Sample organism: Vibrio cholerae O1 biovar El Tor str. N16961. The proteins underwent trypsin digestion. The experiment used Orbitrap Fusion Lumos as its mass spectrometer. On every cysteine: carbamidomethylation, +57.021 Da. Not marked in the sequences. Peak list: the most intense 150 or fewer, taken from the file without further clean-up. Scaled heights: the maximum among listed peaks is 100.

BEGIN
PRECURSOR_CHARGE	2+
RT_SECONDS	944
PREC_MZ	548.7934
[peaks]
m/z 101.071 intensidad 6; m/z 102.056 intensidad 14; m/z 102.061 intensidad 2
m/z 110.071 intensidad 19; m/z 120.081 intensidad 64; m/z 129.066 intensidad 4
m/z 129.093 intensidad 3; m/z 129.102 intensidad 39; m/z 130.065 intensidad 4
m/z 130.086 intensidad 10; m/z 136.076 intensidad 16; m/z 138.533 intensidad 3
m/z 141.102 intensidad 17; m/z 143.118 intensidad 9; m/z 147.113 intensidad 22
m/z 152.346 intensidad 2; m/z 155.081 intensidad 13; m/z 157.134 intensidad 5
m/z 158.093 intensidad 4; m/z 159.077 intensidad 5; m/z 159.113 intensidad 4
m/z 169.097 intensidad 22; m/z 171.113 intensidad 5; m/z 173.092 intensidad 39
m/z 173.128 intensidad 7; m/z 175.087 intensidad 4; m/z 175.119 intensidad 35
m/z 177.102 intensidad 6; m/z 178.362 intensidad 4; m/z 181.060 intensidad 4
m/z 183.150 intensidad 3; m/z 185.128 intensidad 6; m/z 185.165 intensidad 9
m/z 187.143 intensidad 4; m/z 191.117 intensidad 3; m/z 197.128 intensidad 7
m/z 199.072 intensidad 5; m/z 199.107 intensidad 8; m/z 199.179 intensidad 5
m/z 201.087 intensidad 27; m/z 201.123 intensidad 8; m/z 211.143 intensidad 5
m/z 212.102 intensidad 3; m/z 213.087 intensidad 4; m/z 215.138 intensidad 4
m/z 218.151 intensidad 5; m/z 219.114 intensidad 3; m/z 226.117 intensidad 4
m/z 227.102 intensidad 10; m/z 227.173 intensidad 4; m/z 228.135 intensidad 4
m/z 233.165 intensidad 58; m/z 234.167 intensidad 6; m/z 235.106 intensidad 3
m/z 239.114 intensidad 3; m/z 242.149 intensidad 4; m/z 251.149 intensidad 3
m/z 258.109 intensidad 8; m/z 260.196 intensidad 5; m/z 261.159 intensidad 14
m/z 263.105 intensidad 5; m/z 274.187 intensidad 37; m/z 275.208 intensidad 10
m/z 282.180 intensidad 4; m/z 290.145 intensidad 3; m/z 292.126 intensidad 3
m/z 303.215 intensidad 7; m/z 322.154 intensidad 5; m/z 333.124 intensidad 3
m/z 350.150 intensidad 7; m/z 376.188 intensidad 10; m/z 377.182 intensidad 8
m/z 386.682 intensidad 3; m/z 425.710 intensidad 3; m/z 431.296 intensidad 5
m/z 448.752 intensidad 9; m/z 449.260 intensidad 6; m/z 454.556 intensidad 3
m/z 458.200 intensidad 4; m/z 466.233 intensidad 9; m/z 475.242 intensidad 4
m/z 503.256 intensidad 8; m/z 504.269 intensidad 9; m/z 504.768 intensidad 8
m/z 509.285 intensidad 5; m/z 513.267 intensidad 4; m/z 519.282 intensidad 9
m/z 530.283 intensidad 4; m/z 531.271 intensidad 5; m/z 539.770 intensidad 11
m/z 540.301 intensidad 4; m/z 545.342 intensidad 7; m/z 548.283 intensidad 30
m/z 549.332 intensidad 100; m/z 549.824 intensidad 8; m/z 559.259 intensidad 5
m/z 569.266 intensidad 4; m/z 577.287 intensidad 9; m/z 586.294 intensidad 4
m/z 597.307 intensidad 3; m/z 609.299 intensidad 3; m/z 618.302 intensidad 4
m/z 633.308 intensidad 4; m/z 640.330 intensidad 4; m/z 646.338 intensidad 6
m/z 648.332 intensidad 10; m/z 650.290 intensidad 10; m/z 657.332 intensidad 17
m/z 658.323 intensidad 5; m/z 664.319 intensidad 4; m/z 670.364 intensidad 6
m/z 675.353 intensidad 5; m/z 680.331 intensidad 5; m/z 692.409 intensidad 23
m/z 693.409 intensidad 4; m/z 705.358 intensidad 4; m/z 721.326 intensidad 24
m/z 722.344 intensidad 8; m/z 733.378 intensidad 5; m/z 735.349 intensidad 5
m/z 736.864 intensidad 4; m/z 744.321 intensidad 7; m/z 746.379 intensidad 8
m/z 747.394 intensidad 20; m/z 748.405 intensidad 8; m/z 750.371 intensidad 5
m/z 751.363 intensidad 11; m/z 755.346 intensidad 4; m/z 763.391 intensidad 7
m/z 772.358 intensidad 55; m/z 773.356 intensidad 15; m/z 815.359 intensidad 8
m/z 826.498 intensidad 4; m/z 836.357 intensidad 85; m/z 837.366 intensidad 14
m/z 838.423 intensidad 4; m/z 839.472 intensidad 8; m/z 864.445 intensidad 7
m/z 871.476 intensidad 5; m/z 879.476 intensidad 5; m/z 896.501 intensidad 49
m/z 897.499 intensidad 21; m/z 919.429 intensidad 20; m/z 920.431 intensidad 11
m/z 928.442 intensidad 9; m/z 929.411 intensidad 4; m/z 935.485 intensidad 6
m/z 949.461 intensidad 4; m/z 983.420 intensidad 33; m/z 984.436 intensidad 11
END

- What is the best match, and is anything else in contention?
  AEGFFNGVKK [near certain]

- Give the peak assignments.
  y1 (147.113), y2 (275.208), y4 (431.296), y5 (545.342), y6 (692.409), y7 (839.472), y8 (896.501), y8²⁺ (448.752), y9²⁺ (513.267), b2 (201.087), b3 (258.109), y1-H2O (129.102), y1-NH3 (130.086), y8-NH3 (879.476), y9-H2O²⁺ (504.269), a2 (173.092), imm. E (102.056), imm. F (120.081), y9-H2O²⁺ isotope (504.768), y6 isotope (693.409), y8 isotope (897.499)
Likely co-fragmented peptide: IFDAM(+15.99)NDVR (2+), giving y1 (175.119), b2 (261.159), y2 (274.187), b3 (376.188), y4 (503.256), y5 (650.290), y6 (721.326), y7 (836.357), y8 (983.420)